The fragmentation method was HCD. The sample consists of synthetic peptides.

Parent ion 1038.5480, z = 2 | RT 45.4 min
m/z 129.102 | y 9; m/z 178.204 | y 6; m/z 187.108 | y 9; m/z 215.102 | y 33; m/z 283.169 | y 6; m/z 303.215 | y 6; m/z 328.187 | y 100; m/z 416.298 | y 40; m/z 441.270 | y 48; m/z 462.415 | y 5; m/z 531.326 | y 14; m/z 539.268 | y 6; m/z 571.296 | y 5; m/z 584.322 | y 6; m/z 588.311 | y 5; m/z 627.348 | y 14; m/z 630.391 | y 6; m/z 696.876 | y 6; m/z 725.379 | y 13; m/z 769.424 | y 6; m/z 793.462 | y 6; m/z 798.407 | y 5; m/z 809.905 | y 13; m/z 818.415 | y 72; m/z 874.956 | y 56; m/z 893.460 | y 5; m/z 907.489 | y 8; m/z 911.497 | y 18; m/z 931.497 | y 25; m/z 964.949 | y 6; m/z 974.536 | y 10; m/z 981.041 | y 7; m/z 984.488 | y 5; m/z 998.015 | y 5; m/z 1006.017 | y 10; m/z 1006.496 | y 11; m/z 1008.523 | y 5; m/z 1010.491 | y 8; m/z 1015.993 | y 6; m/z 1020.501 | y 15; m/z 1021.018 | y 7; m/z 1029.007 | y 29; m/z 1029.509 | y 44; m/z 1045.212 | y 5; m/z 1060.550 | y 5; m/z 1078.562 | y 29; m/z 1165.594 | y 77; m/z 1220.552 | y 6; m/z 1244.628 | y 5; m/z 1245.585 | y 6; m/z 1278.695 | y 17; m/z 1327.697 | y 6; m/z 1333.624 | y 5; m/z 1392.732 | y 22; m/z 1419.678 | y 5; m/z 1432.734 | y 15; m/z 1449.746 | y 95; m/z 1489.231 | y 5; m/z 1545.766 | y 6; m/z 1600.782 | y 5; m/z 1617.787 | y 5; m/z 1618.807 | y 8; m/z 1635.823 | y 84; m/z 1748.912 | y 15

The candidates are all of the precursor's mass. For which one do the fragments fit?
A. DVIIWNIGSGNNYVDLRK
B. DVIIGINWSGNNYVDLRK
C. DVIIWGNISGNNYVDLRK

C fits best.

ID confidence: 0.99
Annotation: 303.215 is y2, 416.298 is y3, 531.326 is y4, 630.391 is y5, 793.462 is y6, 907.489 is y7, 1078.562 is y9, 1165.594 is y10, 1278.695 is y11, 1392.732 is y12, 696.876 is y12++, 1449.746 is y13, 725.379 is y13++, 1635.823 is y14, 818.415 is y14++, 1748.912 is y15, 874.956 is y15++, 931.497 is y16++, 981.041 is y17++, 215.102 is b2, 328.187 is b3, 441.270 is b4, 627.348 is b5, 798.407 is b7, 911.497 is b8, 1545.766 is b14, 129.102 is y1-H2O, 1060.550 is y9-H2O, 1432.734 is y13-NH3, 1617.787 is y14-H2O, 1618.807 is y14-NH3, 809.905 is y14-NH3++, 187.108 is a2